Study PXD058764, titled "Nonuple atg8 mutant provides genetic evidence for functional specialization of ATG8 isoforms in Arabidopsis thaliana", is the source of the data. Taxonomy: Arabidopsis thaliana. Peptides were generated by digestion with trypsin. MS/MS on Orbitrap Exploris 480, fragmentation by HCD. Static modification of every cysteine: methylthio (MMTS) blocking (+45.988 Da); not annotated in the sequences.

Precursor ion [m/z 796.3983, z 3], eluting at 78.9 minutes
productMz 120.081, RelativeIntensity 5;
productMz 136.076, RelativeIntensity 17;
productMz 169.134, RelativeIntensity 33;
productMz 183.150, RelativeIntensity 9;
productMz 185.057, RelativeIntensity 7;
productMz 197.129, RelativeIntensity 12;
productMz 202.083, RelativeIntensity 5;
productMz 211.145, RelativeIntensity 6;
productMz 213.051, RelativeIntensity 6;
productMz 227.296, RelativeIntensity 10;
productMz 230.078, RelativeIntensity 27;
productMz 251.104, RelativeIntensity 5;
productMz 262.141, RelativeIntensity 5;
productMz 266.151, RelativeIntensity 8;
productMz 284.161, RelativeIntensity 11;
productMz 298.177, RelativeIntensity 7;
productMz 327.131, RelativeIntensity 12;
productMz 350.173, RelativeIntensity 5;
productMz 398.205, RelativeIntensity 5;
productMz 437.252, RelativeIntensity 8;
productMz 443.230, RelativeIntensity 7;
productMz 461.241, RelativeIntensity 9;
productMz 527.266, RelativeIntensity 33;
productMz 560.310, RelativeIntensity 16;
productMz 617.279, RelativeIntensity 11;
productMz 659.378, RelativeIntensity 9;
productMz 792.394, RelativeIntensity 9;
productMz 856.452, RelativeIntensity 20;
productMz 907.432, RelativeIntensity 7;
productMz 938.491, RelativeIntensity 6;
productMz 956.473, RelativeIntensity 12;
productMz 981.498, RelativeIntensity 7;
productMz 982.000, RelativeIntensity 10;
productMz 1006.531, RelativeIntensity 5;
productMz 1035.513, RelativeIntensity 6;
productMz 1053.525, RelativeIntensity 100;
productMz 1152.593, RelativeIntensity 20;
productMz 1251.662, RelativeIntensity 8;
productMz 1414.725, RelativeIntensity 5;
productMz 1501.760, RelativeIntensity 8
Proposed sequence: DNPVSYPISYVVPPNKPEEDK, very strong
Mods: none | Precursor mass error: +1.6 ppm | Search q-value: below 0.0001 | Order not shown by the fragments: D1-N2, S5-Y6, P7-I8, P14-K16, P17-E19, D20-K21
Fragment matches:
136.076	immonium Y
169.134	internal-PV-28
183.150	internal-PI-28
197.129	internal-PV
202.083	a2
211.145	internal-PI
213.051	b2-17
230.078	b2
251.104	internal-SY
262.141	y2
266.151	internal-PVS-18
284.161	internal-PVS
298.177	internal-PIS
327.131	b3
350.173	internal-VSY
398.205	internal-NPVS
437.252	internal-PPNK
461.241	internal-SYPI
527.266	y9^2
560.310	internal-PISYV
617.279	y5
659.378	internal-PISYVV
856.452	y15^2
956.473	y8
981.498	y17^2
982.000	y17^2+i
1035.513	y9-18
1053.525	y9
1152.593	y10
1251.662	y11
1414.725	y12
1501.760	y13